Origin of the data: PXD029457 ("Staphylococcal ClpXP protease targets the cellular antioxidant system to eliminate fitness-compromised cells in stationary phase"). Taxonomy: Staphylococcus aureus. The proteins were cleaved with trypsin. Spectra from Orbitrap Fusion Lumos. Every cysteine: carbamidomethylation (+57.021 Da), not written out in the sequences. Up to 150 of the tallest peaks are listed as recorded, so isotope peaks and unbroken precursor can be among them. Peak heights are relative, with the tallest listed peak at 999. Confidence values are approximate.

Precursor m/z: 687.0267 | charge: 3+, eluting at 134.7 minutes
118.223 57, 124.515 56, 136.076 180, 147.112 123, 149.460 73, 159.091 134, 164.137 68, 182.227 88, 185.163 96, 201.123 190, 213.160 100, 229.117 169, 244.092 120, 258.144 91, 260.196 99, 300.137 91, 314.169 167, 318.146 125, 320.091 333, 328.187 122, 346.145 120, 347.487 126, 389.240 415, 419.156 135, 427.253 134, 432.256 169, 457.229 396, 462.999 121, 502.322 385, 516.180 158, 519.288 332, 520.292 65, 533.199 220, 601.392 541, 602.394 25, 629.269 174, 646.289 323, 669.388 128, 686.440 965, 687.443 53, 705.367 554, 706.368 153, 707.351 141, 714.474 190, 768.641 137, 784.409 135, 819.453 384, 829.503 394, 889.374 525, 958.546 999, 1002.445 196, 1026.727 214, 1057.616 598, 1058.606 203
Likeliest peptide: DGM[Oxidation]VNLQDIVEDIVIIEK (99%)
Modified residues: oxidation on M3
Error: +1.4 ppm
Matched intensity: 57%
Protein match: DNA-binding protein (ylbN, W8TZV9)
Location: 109-126
Species: Staphylococcus aureus
Observed mass: 2058.058 Da
Assigned peaks:
958.546 → y8
1057.616 → y9
601.392 → y5
889.374 → b8
389.240 → y3
457.229 → internal DIVE
829.503 → y7
502.322 → y4
320.091 → b3
646.289 → b6
533.199 → b5
1002.445 → b9
201.123 → internal DI-CO
714.474 → y6
629.269 → b6-NH3
229.117 → internal DI
516.180 → b5-NH3
419.156 → b4
147.112 → y1
328.187 → internal DIV
244.092 → internal QD
213.160 → internal IV
185.163 → internal IV-CO
258.144 → y2-H2O
602.394 → y5 isotope